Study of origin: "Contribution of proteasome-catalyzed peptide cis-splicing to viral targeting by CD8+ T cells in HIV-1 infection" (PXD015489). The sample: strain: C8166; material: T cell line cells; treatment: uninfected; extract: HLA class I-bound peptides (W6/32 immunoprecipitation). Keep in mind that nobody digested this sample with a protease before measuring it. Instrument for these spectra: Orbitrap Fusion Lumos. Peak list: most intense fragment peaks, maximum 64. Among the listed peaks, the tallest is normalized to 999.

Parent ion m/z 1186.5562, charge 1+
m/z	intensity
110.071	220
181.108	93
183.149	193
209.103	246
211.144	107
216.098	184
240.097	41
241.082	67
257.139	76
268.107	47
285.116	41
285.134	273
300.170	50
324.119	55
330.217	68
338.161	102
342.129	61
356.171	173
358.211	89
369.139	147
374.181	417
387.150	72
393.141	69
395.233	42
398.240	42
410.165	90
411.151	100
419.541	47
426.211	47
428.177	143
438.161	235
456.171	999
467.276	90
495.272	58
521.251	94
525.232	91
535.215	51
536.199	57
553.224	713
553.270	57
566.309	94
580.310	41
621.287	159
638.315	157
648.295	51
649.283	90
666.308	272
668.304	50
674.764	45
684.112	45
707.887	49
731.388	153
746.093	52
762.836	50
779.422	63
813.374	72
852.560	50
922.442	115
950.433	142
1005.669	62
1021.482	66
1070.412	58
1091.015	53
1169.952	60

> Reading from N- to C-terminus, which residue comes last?
Residue: phenylalanine (F).

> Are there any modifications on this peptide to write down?
Yes, specifically cyclisation to pyroglutamate on the N-terminus.

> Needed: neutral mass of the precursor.
Take the m/z, subtract 1.00728, multiply what remains by 1, and you get 1185.549 Da.

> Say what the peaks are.
y3 +HAF at 374.18, y4 +F at 521.25, y6 +PL at 731.39, b2 +(pyro)-QE at 241.08, b3 +T at 342.13, b4 +N at 456.17, b5 +P at 553.22, b6 +L at 666.31, b7 +F at 813.37, b8 +H at 950.43, y3-H2O at 356.17, b5-H2O at 535.22, b5-NH3 at 536.20, b6-H2O at 648.30, b6-NH3 at 649.28, a4 at 428.18, a5 at 525.23, a6 at 638.32, a8 at 922.44, int HA-CO at 181.11, int PL-CO at 183.15, int HA at 209.10, int PL at 211.14, int TN at 216.10, int FH-CO at 257.14, int FH at 285.13, int PLF at 358.21, int PLFH at 495.27, int PLFHA at 566.31, Imm-H at 110.07

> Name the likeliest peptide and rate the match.
(pyro)-QETNPLFHAF
Posterior probability: 0.99
Not ruled out: none

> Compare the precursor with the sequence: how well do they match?
The theoretical value, m/z 1186.5527, yields a relative error of +2.9 ppm.

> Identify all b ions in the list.
b2, b3, b4, b5, b6, b7 and b8.